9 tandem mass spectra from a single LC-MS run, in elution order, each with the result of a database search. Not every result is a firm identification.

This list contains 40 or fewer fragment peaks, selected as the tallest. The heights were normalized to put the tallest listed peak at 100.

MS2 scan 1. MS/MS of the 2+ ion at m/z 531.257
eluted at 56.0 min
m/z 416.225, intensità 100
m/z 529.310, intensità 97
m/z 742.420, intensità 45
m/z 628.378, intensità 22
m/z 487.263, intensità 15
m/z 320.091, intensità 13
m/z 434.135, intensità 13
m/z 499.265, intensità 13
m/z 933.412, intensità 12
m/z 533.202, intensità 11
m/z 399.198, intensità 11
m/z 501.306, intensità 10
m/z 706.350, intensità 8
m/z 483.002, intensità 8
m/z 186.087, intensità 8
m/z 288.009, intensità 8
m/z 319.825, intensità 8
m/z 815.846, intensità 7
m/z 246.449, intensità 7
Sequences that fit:
1. DGM[Oxidation]NVLPSGR: 0.90
Assignments: 320.091 (b_3+), 399.198 (y_4-NH3+), 416.225 (y_4+), 434.135 (b_4+), 529.310 (y_5+), 533.202 (b_5+), 628.378 (y_6+), 742.420 (y_7+)

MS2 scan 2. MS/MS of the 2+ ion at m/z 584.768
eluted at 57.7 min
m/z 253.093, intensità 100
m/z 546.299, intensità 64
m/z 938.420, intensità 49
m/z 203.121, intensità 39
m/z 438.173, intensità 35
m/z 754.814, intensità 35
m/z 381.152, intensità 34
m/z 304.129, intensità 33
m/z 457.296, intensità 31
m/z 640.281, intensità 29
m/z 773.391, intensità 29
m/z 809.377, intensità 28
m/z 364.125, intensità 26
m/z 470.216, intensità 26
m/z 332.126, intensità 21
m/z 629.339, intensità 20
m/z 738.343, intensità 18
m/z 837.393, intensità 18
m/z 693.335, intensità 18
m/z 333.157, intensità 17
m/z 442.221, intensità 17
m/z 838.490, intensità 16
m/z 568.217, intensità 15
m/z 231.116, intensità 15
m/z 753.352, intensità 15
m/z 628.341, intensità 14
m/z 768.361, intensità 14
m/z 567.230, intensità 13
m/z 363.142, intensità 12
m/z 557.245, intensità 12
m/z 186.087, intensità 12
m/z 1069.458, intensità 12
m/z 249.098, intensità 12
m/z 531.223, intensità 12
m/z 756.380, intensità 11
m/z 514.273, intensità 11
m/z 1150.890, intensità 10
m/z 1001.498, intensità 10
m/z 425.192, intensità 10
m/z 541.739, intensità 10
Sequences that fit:
1. VMEAYEAAER: 0.90
Assignments: 203.121 (a_2+), 231.116 (b_2+), 738.343 (y_6+), 809.377 (y_7+), 938.420 (y_8+), 1069.458 (y_9+)

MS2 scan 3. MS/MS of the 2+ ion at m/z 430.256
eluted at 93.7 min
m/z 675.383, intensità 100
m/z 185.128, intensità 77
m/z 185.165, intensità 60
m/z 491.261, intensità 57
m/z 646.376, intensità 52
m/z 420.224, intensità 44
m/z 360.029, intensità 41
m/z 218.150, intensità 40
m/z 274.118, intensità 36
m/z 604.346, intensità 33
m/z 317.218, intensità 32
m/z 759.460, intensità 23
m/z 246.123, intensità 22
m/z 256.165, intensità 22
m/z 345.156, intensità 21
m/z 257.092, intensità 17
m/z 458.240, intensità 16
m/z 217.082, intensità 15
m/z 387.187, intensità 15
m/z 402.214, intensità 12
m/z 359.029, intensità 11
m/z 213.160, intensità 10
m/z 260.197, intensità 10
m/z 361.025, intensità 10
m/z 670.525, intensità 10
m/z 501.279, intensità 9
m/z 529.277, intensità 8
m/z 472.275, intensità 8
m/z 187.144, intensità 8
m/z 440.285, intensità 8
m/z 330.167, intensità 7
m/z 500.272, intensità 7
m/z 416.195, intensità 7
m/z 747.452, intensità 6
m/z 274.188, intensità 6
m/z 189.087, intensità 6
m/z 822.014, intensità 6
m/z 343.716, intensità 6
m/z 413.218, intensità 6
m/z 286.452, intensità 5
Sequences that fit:
1. IAQMVVAK: 0.70
Assignments: 185.128 (b_2+), 218.150 (y_2+), 317.218 (y_3+), 458.240 (internal-QMVV), 675.383 (y_6+)

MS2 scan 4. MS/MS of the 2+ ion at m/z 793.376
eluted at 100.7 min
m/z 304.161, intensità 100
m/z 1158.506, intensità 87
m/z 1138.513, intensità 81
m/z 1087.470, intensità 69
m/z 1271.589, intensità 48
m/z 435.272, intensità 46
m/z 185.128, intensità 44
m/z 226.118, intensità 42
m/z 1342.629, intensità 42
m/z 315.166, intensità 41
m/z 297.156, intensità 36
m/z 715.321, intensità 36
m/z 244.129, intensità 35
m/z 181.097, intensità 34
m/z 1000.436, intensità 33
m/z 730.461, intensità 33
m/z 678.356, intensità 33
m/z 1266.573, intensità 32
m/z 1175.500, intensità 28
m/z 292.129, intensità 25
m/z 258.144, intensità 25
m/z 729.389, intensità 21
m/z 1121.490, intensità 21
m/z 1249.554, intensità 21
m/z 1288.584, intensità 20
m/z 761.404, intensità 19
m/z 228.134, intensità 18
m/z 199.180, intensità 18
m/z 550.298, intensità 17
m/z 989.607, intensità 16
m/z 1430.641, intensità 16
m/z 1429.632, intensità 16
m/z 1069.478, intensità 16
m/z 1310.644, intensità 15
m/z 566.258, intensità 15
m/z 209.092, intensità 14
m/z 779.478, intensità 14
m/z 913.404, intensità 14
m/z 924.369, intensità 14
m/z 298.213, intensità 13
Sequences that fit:
1. DKALASSAFEFDER: 0.99
Assignments: 185.128 (internal-AL), 226.118 (b_2-H2O+), 244.129 (b_2+), 297.156 (b_3-H2O+), 304.161 (y_2+), 315.166 (b_3+), 566.258 (y_4+), 913.404 (y_7+), 1000.436 (y_8+), 1087.470 (y_9+), 1158.506 (y_10+), 1271.589 (y_11+), 1342.629 (y_12+)

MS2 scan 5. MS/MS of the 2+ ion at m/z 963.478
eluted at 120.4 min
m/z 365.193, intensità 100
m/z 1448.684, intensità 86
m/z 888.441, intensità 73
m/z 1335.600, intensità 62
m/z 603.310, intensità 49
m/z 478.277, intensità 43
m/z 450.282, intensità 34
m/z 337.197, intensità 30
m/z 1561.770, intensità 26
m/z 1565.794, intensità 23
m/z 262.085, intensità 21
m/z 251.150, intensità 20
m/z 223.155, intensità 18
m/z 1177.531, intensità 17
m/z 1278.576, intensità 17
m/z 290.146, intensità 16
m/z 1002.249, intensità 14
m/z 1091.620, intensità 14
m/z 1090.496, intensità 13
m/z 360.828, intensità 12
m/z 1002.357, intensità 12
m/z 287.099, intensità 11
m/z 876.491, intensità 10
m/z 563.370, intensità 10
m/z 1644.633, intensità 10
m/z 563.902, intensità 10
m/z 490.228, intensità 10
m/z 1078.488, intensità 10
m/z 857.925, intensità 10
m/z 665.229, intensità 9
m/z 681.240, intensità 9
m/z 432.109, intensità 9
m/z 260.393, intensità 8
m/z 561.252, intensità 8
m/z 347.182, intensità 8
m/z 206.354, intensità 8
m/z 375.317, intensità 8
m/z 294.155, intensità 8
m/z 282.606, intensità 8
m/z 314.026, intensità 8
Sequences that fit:
1. AGVHILGTSSDGIDLAEDR: 0.99
Assignments: 223.155 (internal-HI-CO), 251.150 (internal-HI), 290.146 (y_2+), 294.155 (internal-GVH), 337.197 (a_4+), 347.182 (b_4-H2O+), 365.193 (b_4+), 450.282 (a_5+), 478.277 (b_5+), 490.228 (y_4+), 603.310 (y_5+), 888.441 (y_8+), 1090.496 (y_10+), 1177.531 (y_11+), 1278.576 (y_12+), 1335.600 (y_13+), 1448.684 (y_14+), 1561.770 (y_15+)

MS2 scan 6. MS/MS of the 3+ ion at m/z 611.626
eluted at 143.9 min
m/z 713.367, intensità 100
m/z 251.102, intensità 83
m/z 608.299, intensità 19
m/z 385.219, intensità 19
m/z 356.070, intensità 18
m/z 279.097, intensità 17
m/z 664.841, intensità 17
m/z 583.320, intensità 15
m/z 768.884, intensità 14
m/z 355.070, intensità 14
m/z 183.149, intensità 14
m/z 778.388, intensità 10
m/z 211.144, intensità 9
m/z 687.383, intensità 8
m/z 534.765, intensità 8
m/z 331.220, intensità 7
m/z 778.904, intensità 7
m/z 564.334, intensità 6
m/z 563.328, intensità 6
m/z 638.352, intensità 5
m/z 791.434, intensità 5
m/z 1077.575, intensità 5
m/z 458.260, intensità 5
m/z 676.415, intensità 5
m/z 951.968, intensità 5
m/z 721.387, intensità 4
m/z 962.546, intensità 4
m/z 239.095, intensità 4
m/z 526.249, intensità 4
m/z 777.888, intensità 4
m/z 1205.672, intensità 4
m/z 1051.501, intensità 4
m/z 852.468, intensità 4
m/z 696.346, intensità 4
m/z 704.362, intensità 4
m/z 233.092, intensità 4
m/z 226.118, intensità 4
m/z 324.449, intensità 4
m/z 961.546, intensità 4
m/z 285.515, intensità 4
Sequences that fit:
1. DYEPLFNYFSPERR: 0.90
Assignments: 183.149 (internal-PL-CO), 211.144 (internal-PL), 251.102 (a_2+), 279.097 (b_2+), 331.220 (y_2+), 526.249 (y_8-NH3++), 534.765 (y_8++), 608.299 (y_9++), 664.841 (y_10++), 704.362 (y_11-H2O++), 713.367 (y_11++), 768.884 (y_12-H2O++), 777.888 (y_12++), 1051.501 (y_8-NH3+)
Likely also present: KTLDPAKDGLDIALFGR, 3+, precursor 610.68. Ions: 458.260 (b_4+), 563.328 (y_5+), 676.415 (y_6+), 961.546 (y_9+)

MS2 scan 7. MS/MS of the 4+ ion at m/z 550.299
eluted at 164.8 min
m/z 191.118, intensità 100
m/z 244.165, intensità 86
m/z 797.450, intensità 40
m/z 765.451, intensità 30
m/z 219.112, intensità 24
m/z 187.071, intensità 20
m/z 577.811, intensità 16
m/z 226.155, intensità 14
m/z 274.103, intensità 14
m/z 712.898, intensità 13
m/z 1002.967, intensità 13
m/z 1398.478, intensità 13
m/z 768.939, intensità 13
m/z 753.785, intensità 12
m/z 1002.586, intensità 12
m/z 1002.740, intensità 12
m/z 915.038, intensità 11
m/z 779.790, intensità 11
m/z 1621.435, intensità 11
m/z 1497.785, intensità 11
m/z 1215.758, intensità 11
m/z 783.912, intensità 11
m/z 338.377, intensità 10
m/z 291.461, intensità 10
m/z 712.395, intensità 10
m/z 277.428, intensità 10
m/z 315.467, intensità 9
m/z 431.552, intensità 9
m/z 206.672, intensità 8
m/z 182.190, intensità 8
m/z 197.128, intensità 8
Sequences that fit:
1. AFADSLGLVM[Oxidation]HRPSLFPVPK: 0.90
Assignments: 187.071 (internal-AD), 191.118 (a_2+), 197.128 (internal-PV), 219.112 (b_2+), 226.155 (y_2-H2O+), 244.165 (y_2+), 274.103 (internal-ADS), 712.395 (y_12++), 712.898 (y_12++ 13C), 765.451 (y_14-CH4SO++), 768.939 (y_13++), 797.450 (y_14++)

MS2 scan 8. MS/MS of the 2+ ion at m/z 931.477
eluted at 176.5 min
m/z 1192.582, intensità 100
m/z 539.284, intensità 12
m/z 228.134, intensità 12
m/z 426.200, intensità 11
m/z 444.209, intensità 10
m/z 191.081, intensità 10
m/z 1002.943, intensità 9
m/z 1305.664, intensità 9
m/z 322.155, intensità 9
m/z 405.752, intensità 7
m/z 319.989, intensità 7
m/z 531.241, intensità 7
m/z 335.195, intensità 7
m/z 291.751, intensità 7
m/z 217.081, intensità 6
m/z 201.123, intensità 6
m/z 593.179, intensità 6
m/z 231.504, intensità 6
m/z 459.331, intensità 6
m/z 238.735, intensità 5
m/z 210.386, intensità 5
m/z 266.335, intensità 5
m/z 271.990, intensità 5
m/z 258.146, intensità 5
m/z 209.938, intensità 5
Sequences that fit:
1. ESLNLIPYLESELADR: 0.90
Assignments: 201.123 (internal-SL), 217.081 (b_2+), 228.134 (internal-LN), 426.200 (b_4-H2O+), 444.209 (b_4+), 539.284 (b_5-H2O+), 1192.582 (y_10+), 1305.664 (y_11+)

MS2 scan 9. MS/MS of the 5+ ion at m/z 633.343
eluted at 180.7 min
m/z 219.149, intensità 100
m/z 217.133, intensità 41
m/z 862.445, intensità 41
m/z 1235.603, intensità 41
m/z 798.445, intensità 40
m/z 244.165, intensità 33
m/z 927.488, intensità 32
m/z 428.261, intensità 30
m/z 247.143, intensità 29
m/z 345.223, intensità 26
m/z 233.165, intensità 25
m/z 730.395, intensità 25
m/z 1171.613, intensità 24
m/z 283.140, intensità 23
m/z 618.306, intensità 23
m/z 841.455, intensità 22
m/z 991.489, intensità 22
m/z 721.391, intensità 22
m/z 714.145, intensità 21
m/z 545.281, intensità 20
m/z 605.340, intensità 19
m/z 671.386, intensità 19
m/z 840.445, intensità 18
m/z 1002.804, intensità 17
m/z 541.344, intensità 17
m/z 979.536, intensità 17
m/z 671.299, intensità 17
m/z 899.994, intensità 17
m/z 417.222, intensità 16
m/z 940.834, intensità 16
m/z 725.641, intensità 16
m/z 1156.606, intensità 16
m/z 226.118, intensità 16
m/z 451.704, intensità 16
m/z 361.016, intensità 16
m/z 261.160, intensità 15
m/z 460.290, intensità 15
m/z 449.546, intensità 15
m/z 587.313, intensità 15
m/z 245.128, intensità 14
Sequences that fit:
1. VFPGAGIDKLGSFHFIKLPFEGAEIM[Oxidation]VAR: 0.60
Assignments: 219.149 (a_2+), 226.118 (internal-PGA), 247.143 (b_2+), 283.140 (internal-PGAG), 345.223 (y_3+), 428.261 (y_4-CH4SO+), 541.344 (y_5-CH4SO+), 605.340 (y_5+), 618.306 (y_11++), 798.445 (y_8-CH4SO+), 862.445 (y_8+), 927.488 (y_9-CH4SO+), 991.489 (y_9+), 1171.613 (y_11-CH4SO+), 1235.603 (y_11+)

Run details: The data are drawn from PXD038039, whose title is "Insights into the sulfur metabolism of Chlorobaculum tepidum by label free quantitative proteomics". Sample organism: Chlorobaculum tepidum TLS. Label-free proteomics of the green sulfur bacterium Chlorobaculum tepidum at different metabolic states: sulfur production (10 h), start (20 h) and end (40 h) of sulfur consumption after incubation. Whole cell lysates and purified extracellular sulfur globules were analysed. Experimental condition: material: whole cell lysate; time: 40 hours post incubation. Digestion was done with trypsin. Note that fragmentation was by HCD.